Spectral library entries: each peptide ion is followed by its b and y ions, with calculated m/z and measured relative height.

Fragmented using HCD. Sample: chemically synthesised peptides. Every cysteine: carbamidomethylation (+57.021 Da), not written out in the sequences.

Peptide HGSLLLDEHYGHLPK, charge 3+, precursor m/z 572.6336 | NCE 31
147.113 32 y1
195.088 26 b2
244.166 100 y2
282.120 3 b3
357.250 9 y3
395.204 9 b4
426.230 12 y7++
490.751 8 y8++
501.754 11 b9++
508.288 20 b5
551.330 8 y5
583.285 4 b10++
611.796 10 b11++
621.372 7 b6
680.326 45 b12++
714.393 21 y6
736.399 26 b7
736.868 19 b13++
789.917 14 y14++
851.452 4 y7
865.441 16 b8
1095.522 3 y9
1165.564 3 b10
1222.585 4 b11

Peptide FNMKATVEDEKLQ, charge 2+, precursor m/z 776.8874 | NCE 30
147.076 35 y1
260.160 33 y2
262.119 100 b2
388.255 22 y3
393.159 23 b3
517.298 25 y4
518.742 4 b9++
521.254 12 b4
580.812 15 y10++
583.263 4 b10++
592.291 32 b5
632.325 15 y5
646.332 21 y11++
647.311 11 b11++
693.339 15 b6
703.353 12 y12++
703.853 70 b12++
761.368 26 y6
792.407 18 b7
860.436 14 y7
921.450 11 b8
961.484 35 y8
1032.521 53 y9
1036.477 21 b9
1160.616 17 y10
1165.519 31 b10
1291.656 8 y11
1293.614 15 b11
1406.698 4 b12

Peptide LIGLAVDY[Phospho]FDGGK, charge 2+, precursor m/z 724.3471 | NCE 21
147.113 2 y1
227.175 44 b2
261.156 9 y3
284.197 26 b3
376.183 4 y4
397.281 35 b4
468.318 36 b5
490.692 2 y8++
523.251 4 y5
526.210 4 y9++
567.386 26 b6
582.752 5 y10++
611.263 59 y11++
667.805 17 y12++
682.413 4 b7
766.281 14 y6
881.308 65 y7
925.443 3 b8
980.376 96 y8
1051.413 100 y9
1164.497 10 y10
1187.538 5 b10
1221.519 92 y11

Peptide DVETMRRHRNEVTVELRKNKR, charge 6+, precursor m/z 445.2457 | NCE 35
175.119 67 y1
209.132 2 y3++
215.103 10 b2
272.184 70 y6+++
273.180 4 y4++
303.214 15 y2
315.198 1 y7+++
348.221 1 y8+++
351.230 13 y5++
381.903 2 y9+++
394.537 2 b9+++
407.772 100 y6++
417.257 6 y3
472.293 98 y7++
475.565 43 b11+++
508.588 12 b12+++
521.828 35 y8++
542.271 30 b13+++
572.352 32 y9++
575.293 6 b14+++
618.308 10 b15+++
621.886 5 y10++
686.407 2 y11++

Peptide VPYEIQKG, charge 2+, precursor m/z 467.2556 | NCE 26
197.128 6 b2
204.134 4 y2
332.193 2 y3
360.192 3 b3
369.195 2 y6++
417.721 100 y7++
445.277 4 y4
489.234 2 b4
574.320 8 y5
602.318 2 b5
730.377 3 b6
737.383 19 y6
834.436 18 y7

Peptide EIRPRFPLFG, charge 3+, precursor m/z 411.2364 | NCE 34
223.108 49 y2
326.698 65 b5++
368.711 7 y6++
399.235 10 b3
400.232 62 b6++
448.759 53 b7++
496.288 32 b4
505.301 100 b8++
578.835 7 b9++
652.389 3 b5
736.414 4 y6
896.510 7 b7

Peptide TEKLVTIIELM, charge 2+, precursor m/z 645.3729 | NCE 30
150.058 90 y1
231.098 9 b2
263.142 100 y2
359.193 7 b3
392.185 9 y3
393.242 18 b7++
449.784 30 b8++
472.277 21 b4
514.305 31 b9++
571.345 43 b5
672.393 28 b6
785.477 99 b7
898.561 43 b8
1027.603 89 b9

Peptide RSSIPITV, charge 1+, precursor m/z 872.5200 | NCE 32
219.134 26 y2
244.140 17 b2
331.172 31 b3
332.218 4 y3
429.271 100 y4
444.257 65 b4
541.309 3 b5
542.355 4 y5
654.393 19 b6
755.441 48 b7

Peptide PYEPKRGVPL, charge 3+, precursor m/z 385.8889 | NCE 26
132.102 6 y1
229.155 95 y2
261.123 33 b2
383.750 68 y7++
385.245 5 y4
390.166 37 b3
414.722 8 b7++
448.272 5 y8++
464.256 100 b8++
512.782 6 b9++
529.803 56 y9++
541.346 4 y5
766.493 22 y7
828.436 1 b7

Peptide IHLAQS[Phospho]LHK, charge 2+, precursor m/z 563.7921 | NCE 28
147.113 19 y1
251.150 100 b2
284.172 8 y2
364.234 33 b3
397.256 5 y3
435.271 8 b4
490.739 8 b8++
507.250 53 y8++
763.350 20 y6
876.434 64 y7
980.471 5 b8